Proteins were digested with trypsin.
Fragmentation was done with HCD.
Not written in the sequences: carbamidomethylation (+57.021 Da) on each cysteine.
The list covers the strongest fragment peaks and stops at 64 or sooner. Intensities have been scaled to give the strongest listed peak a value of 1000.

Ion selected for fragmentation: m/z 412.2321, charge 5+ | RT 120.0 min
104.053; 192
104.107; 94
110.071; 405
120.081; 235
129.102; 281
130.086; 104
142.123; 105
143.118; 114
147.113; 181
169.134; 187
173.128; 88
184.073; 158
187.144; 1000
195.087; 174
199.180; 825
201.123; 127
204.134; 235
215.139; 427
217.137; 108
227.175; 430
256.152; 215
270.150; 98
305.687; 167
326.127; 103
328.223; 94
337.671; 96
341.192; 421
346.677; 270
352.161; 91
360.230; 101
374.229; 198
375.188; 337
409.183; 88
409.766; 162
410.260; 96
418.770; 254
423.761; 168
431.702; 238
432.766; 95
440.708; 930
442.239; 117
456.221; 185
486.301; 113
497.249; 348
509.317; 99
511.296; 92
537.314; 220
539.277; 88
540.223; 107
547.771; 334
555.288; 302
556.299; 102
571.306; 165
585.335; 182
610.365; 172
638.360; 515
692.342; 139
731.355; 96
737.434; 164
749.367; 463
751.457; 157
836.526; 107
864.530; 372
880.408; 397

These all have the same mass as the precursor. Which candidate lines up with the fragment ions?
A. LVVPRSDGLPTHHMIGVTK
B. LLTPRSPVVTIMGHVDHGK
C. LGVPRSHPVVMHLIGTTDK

Choose B, LLTPRSPVVTIMGHVDHGK.

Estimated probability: 99%
Labelled peaks:
immonium M: 104.053
immonium H: 110.071
y1-H2O: 129.102
y1-NH3: 130.086
y1: 147.113
int. VT-CO: 173.128
int. LT-CO: 187.144
int. GH: 195.087
a2: 199.180
int. VT: 201.123
y2: 204.134
int. LT: 215.139
b2: 227.175
int. MGH: 326.127
b3: 328.223
y6-H2O++: 337.671
y3: 341.192
y6++: 346.677
int. HVD: 352.161
b7-H2O++: 374.229
y7++: 375.188
int. GHVD: 409.183
b8-H2O++: 423.761
y8-H2O++: 431.702
b8++: 432.766
y8++: 440.708
int. TPRS: 442.239
y4: 456.221
y9++: 497.249
int. PRSPV: 537.314
y10++: 547.771
y5: 555.288
y6: 692.342
y7-H2O: 731.355
y7: 749.367
b8: 864.530
y8: 880.408